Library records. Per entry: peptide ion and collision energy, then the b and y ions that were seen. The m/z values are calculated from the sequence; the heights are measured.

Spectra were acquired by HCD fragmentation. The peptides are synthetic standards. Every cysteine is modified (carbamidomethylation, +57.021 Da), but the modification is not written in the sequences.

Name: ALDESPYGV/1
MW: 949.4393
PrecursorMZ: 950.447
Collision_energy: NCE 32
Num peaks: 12
118.086 1 y1
175.108 2 y2
185.128 6 b2
300.155 11 b3
338.171 22 y3
429.198 3 b4
435.224 100 y4
516.230 8 b5
522.256 19 y5
613.283 4 b6
776.346 2 b7
833.368 2 b8

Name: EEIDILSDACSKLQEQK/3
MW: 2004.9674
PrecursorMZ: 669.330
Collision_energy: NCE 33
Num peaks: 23
147.113 28 y1
259.092 51 b2
275.171 17 y2
372.177 4 b3
404.214 13 y3
487.203 4 b4
510.761 10 y8(2+)
532.273 14 y4
546.279 27 y9(2+)
603.793 17 y10(2+)
645.357 21 y5
647.309 86 y11(2+)
703.851 100 y12(2+)
760.393 22 y13(2+)
773.452 9 y6
801.888 3 b14(2+)
817.906 40 y14(2+)
860.484 20 y7
874.448 22 y15(2+)
1020.514 18 y8
1091.551 15 y9
1206.578 10 y10
1293.610 21 y11

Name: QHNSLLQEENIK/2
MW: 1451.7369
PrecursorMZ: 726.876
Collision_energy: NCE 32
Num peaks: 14
147.113 48 y1
260.197 21 y2
266.125 34 b2
374.240 26 y3
380.168 14 b3
503.282 43 y4
632.325 40 y5
662.846 25 y11(2+)
693.368 16 b6
760.384 38 y6
873.468 70 y7
986.552 27 y8
1073.584 44 y9
1187.627 100 y10